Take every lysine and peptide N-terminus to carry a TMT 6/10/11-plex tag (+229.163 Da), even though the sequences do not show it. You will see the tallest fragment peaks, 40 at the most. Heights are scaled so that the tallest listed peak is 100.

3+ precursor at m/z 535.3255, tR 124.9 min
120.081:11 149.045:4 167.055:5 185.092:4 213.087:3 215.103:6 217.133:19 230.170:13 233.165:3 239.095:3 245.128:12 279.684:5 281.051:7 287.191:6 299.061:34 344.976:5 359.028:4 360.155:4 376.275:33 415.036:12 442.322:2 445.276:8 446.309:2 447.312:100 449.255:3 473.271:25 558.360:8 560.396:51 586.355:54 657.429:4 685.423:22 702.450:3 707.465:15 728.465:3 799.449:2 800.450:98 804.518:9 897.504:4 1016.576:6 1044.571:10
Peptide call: GWLVDPFIAK, probability 99%
Modified residues: only the fixed ones
Molecular formula: C73[13C]8H124N14[15N]2O17
Calculated mass: 1602.9539 Da
Species: Drosophila melanogaster
Neutral mass: 1602.955 Da
Fragment assignments:
imm F	120.081
internal DP-CO	185.092
internal DP	213.087
internal VD	215.103
internal PF-CO	217.133
tag ion	230.170
internal PF	245.128
b1	287.191
internal DPF	360.155
y1	376.275
a2	445.276
y2	447.312
b2	473.271
a3	558.360
y3	560.396
b3	586.355
a4	657.429
b4	685.423
y4	707.465
b5	800.450
y5	804.518
b6	897.504
a7	1016.576
b7	1044.571

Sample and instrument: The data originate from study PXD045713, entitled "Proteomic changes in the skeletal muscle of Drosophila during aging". The sample material stems from Drosophila melanogaster. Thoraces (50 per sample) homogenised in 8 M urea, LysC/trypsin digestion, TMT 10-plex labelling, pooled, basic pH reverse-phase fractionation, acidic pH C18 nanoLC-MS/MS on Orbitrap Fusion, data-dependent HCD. Proteins were cut into peptides with trypsin. Spectra were recorded on Orbitrap Fusion using HCD fragmentation.